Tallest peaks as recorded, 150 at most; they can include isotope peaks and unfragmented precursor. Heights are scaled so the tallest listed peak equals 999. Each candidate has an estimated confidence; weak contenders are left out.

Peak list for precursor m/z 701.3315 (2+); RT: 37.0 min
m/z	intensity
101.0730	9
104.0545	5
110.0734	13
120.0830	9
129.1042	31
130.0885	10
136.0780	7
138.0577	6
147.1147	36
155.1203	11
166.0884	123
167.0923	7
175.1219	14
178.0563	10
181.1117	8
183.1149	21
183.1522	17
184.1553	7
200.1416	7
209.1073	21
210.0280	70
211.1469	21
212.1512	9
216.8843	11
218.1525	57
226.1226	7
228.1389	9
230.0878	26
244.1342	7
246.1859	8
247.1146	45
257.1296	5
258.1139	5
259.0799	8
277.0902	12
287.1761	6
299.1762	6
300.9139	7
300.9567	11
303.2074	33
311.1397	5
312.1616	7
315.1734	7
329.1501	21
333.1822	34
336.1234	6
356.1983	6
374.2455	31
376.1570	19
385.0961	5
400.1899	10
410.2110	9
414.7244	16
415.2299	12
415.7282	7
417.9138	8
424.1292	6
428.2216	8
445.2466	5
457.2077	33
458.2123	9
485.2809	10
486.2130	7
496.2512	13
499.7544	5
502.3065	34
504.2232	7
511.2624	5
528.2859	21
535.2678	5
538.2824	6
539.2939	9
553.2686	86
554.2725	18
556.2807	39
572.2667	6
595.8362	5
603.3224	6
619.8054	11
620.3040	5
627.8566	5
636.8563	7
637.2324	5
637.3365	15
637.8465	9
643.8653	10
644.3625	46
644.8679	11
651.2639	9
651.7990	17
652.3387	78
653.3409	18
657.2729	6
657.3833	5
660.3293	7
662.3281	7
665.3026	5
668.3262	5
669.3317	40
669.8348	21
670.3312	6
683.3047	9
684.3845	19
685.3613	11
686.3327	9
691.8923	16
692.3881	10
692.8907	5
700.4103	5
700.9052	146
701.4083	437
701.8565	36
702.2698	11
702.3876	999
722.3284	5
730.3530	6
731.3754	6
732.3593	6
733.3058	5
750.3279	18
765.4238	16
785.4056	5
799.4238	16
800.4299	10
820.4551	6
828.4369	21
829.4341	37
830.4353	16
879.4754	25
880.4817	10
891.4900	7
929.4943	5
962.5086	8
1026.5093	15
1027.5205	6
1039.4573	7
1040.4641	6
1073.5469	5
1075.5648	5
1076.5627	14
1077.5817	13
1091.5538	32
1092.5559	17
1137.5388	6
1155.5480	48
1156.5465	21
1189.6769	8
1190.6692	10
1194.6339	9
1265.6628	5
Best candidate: VM(ox)EM(ox)NIVGYDAK 0.99
Calculated mass: 1400.6316 Da; Precursor error: +12.0 ppm; Bond coverage: 11 of 11; Precursor neutral mass: 1400.648 Da; Residues the ladder does not order: none
Peaks accounted for: 104.0545 -> imm M | 129.1042 -> y1-H2O | 130.0885 -> y1-NH3 | 136.0780 -> imm Y | 147.1147 -> y1 | 183.1149 -> b2-CH4SO | 200.1416 -> y2-H2O | 218.1525 -> y2 | 247.1146 -> b2 | 312.1616 -> b3-CH4SO | 315.1734 -> y3-H2O | 333.1822 -> y3 | 336.1234 -> internal GYD | 376.1570 -> b3 | 424.1292 -> internal M(ox)EM(ox) | 496.2512 -> y4 | 553.2686 -> y5 | 554.2725 -> y5 M+1 | 651.7990 -> y11²⁺ | 652.3387 -> y6 | 653.3409 -> y6 M+1 | 669.3317 -> precursor-CH4SO²⁺ | 669.8348 -> precursor-CH4SO²⁺ M+1 | 670.3312 -> precursor-CH4SO²⁺ M+2 | 722.3284 -> a6 | 733.3058 -> b6-NH3 | 750.3279 -> b6 | 765.4238 -> y7 | 879.4754 -> y8 | 880.4817 -> y8 M+1 | 962.5086 -> y9-CH4SO | 1026.5093 -> y9 | 1027.5205 -> y9 M+1 | 1091.5538 -> y10-CH4SO | 1092.5559 -> y10-CH4SO M+1 | 1137.5388 -> y10-H2O | 1155.5480 -> y10 | 1156.5465 -> y10 M+1

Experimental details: Experimental condition: material: bacterial cells; medium: meat simulation medium; time: exponential growth phase. Protease for the digest: trypsin. The fragmentation method was HCD, and the measurements were made on Q Exactive HF-X.